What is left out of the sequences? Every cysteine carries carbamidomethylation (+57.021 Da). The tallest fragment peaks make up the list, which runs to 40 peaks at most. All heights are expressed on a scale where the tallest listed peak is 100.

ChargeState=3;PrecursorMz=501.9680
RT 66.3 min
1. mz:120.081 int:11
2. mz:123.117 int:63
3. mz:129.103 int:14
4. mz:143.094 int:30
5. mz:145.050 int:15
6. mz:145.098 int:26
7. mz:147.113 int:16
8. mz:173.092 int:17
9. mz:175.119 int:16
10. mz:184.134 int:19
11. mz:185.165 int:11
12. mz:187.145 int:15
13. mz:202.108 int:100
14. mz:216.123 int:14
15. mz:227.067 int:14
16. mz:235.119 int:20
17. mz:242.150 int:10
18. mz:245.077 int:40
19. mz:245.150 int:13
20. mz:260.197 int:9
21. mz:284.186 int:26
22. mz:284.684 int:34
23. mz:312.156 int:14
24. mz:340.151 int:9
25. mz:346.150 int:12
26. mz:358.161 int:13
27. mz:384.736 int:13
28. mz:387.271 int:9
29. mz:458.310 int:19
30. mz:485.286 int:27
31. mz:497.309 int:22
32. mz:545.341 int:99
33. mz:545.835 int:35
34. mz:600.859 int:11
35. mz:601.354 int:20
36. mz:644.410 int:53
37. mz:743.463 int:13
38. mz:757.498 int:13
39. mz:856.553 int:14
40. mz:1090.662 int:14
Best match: ATIQPHIDALIALK [high, 99%]
Molecular formula: C69H118N18O19
Calculated monoisotopic mass: 1502.8821 Da
Error: +0.1 ppm
Explained intensity: 22%
Backbone bonds with an ion: 7 of 13
From protein: serine--tRNA ligase (Esi_0243_0011, D7FT02)
Location: 604-617
Species: Ectocarpus siliculosus
Measured neutral mass: 1502.882 Da
Stretches of unproven order: A1-T2, I3-Q4, D8-A12
Fragment ions: 129.103 (y1-H2O) | 145.098 (a2) | 147.113 (y1) | 173.092 (b2) | 260.197 (y2) | 497.309 (y9++) | 545.835 (y10++) | 600.859 (y11-H2O++) | 601.354 (y11-NH3++) | 743.463 (y7) | 856.553 (y8) | 1090.662 (y10)
Another precursor seems to contribute: EDIVSAVLR, 2+, precursor 501.28. Ions: 175.119 (y1) | 245.077 (b2) | 358.161 (b3) | 387.271 (y3) | 458.310 (y4) | 545.341 (y5) | 644.410 (y6) | 757.498 (y7)

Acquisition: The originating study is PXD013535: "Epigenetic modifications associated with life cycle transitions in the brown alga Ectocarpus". Sample from Ectocarpus siliculosus. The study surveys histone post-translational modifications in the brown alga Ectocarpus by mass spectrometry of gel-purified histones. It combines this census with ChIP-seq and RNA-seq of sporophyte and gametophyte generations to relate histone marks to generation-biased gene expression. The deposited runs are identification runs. Recorded for this sample: strain: Ec32; material: histones from isolated nuclei; extract: acid-extracted histones, SDS-PAGE gel band, protease digest. Enzymatic digestion was performed using trypsin. The instrument was Q Exactive HF-X, and the fragmentation method was HCD.